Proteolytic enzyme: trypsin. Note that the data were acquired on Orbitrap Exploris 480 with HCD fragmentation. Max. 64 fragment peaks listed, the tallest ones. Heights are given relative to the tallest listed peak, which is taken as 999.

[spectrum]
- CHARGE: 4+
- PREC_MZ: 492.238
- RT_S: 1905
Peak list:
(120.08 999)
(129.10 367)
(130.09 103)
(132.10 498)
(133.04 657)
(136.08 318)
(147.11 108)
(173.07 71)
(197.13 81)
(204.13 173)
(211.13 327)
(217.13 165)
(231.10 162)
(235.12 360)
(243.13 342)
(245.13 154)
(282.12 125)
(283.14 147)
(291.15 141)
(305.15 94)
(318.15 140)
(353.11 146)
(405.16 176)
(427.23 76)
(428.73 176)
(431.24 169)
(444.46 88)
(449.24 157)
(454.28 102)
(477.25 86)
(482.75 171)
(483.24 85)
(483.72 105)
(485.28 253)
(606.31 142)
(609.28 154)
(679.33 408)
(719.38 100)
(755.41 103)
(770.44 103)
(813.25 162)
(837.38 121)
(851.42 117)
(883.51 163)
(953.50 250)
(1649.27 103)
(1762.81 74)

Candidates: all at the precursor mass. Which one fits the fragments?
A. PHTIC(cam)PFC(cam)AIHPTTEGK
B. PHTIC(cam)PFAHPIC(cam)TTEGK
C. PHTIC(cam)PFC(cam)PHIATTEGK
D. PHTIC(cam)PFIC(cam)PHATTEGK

C = PHTIC(cam)PFC(cam)PHIATTEGK.

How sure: 99%
Peak assignments: 147.11: y1, 204.13: y2, 606.31: y6, 428.73: y8²⁺, 953.50: y9, 679.33: y12²⁺, 235.12: b2, 449.24: b4, 609.28: b5, 305.15: b5²⁺, 1762.81: b15, 129.10: y1-H2O, 130.09: y1-NH3, 318.15: b3-H2O, 431.24: b4-H2O, 405.16: int C(cam)PF, 120.08: immonium F, 133.04: immonium C(cam)